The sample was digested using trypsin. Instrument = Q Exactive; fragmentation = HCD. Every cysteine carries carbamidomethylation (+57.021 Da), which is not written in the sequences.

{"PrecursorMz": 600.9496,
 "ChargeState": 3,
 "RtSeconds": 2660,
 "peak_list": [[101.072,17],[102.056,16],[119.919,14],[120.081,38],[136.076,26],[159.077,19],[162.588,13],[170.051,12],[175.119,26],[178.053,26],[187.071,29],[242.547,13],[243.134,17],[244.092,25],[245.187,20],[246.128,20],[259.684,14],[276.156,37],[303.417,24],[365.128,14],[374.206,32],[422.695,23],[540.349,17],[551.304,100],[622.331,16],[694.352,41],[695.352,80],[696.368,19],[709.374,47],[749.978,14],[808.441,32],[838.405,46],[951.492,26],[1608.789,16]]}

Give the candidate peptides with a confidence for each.
EGGEGFCILESAPAAHR
Match probability: 0.99

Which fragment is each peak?
175.119 y1, 551.304 y5, 276.156 y5^2, 622.331 y6, 709.374 y7, 838.405 y8, 951.492 y9, 187.071 b2, 244.092 b3, 102.056 a1, 159.077 a2, 243.134 internal LE, 365.128 internal GFC, 120.081 Imm-F